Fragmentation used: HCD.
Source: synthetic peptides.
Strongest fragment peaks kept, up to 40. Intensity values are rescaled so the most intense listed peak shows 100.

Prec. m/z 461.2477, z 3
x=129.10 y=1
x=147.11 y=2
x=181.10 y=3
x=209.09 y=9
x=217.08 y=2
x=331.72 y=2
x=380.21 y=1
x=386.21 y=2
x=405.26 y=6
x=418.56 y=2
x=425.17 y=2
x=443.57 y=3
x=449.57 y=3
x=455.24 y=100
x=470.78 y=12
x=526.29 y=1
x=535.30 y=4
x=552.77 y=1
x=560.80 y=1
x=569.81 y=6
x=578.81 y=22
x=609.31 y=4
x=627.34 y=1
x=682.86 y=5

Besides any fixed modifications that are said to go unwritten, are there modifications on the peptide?
None.

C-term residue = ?
It is lysine (K).

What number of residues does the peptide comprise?
11 residues.

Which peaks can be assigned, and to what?
129.10 y1-H2O, 147.11 y1, 209.09 b2-NH3, 217.08 int. SE, 331.72 y5++, 386.21 y9+++, 405.26 y6++, 418.56 y10+++, 425.17 b4-NH3, 455.24 p-H2O+++, 470.78 y7++, 526.29 y8-H2O++, 535.30 y8++, 552.77 b9-H2O++, 569.81 y9-H2O++, 578.81 y9++, 609.31 b10-H2O++, 627.34 y10++

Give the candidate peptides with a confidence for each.
QPSEMFRFVLK, confident